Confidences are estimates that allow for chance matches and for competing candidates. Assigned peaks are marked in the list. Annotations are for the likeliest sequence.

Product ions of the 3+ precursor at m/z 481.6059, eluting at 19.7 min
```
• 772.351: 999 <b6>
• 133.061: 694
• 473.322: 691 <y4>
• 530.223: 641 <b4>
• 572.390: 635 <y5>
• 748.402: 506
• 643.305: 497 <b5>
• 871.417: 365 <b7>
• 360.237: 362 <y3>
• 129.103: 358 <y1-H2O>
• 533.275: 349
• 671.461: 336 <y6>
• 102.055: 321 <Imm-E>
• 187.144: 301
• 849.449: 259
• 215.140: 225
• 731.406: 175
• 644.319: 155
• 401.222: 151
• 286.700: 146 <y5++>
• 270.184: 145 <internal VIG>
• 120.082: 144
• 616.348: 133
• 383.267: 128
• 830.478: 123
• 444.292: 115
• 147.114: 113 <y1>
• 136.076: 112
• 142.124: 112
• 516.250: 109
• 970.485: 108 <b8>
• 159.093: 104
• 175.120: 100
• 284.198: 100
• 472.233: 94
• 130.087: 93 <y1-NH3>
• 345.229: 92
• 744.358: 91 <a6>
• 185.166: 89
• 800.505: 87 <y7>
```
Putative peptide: REEDIEVVIGRK - confident, 99%
Mods: none
Calculated mass: 1441.7889 Da
Precursor error: +4.8 ppm
Matched intensity: 58%
Observed mass: 1441.796 Da
Stretches of unproven order: R1-D4, G10-R11

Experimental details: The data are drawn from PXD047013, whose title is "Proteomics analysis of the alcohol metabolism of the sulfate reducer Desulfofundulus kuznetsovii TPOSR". Species sampled: Desulfofundulus sp. TPOSR. Experimental condition: strain: TPOSR (DSM 110707); genome: GCF_011393055.1; material: cells; treatment: lactate (20 mM) as electron donor; time: mid-exponential phase. Digestion protease: trypsin. For these measurements the instrument was Orbitrap Exploris 480 and fragmentation was done by HCD.